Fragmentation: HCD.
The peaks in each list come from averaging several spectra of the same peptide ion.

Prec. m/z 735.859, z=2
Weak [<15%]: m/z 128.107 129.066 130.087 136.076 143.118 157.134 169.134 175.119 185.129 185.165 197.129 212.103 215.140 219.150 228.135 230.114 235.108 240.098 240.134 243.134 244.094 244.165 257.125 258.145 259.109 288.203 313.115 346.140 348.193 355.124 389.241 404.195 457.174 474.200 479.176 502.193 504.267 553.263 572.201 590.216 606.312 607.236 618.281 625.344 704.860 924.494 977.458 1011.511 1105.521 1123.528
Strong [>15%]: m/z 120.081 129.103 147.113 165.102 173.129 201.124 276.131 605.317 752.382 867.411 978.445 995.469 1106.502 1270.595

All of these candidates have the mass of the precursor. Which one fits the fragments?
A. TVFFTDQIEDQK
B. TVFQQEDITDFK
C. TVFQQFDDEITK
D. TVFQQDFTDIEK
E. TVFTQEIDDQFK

Answer: D (TVFQQDFTDIEK).

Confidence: 0.99
Peaks accounted for: 120.081: imm(F); 129.103: y1-H2O; 130.087: y1-NH3; 147.113: y1; 173.129: a2; 201.124: b2; 215.140: internal IE-CO; 243.134: internal IE; 244.094: internal QD; 257.125: internal QQ; 258.145: y2-H2O; 276.131: internal FQ; 348.193: b3; 389.241: y3; 404.195: internal FQQ; 479.176: internal DFTD; 504.267: y4; 553.263: y9-H2O++; 605.317: y5; 606.312: y5 isotope; 752.382: y6; 867.411: y7; 977.458: y8-H2O; 978.445: y8-NH3; 995.469: y8; 1105.521: y9-H2O; 1106.502: y9-NH3; 1123.528: y9; 1270.595: y10